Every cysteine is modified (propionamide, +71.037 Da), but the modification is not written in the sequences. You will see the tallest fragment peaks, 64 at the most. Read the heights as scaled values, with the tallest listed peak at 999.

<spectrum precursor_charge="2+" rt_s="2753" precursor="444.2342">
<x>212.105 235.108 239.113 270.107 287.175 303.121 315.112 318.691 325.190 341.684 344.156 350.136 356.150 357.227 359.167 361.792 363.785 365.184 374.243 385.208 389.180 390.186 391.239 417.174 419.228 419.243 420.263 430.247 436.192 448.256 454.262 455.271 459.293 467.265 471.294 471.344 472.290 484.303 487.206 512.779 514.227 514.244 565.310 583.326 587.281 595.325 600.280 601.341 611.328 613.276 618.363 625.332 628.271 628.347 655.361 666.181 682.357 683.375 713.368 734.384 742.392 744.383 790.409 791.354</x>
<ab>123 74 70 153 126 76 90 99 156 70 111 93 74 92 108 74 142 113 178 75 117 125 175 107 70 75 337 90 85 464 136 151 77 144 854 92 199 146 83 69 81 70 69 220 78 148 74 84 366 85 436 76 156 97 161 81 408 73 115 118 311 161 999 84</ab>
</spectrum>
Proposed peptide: PGDFPNLK
Probability: 0.95
Alternative assignments: n/a
Monoisotopic mass: 886.4549 Da; Share of listed intensity explained: 33%; Cleavages seen: 5 of 7; Taxon: Homo sapiens
Peak identities:
- y7, 790.409
- y4, 471.294
- y5, 618.363
- y3, 374.243
- b6, 628.271
- b3, 270.107
- y4-NH3, 454.262
- a4, 389.180
- b4, 417.174
- y5-NH3, 601.341
- b5, 514.227
- a6, 600.280

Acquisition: Species sampled: Homo sapiens. Sample conditions: material: cerebral cortex; clinical group: Alzheimer disease; extract: sarkosyl-insoluble fraction. The digest was prepared with trypsin. These spectra were measured on timsTOF Pro.